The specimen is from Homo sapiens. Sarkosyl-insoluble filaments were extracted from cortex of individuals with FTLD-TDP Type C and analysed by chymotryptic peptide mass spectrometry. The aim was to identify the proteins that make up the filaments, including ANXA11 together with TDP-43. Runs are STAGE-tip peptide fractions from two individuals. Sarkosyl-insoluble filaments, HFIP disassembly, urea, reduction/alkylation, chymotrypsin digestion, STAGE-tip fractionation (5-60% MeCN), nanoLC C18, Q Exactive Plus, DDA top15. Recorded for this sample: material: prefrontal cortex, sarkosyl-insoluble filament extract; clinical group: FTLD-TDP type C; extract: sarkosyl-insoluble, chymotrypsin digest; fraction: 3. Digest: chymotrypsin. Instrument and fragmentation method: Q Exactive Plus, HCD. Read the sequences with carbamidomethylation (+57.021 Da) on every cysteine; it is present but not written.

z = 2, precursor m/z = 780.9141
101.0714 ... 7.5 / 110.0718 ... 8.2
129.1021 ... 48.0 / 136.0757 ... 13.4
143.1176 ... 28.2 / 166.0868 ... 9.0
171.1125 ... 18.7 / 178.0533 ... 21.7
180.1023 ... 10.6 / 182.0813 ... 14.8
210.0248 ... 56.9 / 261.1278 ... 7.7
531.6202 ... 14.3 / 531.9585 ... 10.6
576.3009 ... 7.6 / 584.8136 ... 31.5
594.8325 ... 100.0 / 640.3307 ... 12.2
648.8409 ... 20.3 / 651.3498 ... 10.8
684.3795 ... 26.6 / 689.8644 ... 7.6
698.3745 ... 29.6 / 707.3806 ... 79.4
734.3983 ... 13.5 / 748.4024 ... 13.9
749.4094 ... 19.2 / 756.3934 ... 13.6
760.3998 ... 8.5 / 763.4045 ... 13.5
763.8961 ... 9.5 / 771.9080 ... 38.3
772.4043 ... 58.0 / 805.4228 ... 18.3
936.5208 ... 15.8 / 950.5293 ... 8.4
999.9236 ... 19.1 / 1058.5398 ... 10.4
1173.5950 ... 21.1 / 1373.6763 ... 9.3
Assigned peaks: y1 = 166.0868 | y6 = 734.3983 | y7 = 805.4228 | y10 2+ = 594.8325 | b2 = 171.1125 | b7 = 756.3934 | b11 2+ = 584.8136 | b12 2+ = 648.8409 | b13 2+ = 698.3745 | y9-NH3 = 1058.5398 | y12-NH3 = 1373.6763 | b11-NH3 2+ = 576.3009 | b12-NH3 2+ = 640.3307 | b13-NH3 2+ = 689.8644 | a2 = 143.1176 | precursor-H2O 2+ = 771.9080 | precursor-NH3 2+ = 772.4043 | Q immonium = 101.0714
Sequence: AVSDLNRAGQRQVF
Posterior probability: 0.99
Molecular formula: C66H109N23O21; Matched intensity: 49%; Source protein: Pyruvate carboxylase, mitochondrial (PC, P11498); Location: 1064-1077; Taxon: Homo sapiens; Stretches of unproven order: A1-V2, S3-D4, L5-R7, G9-R11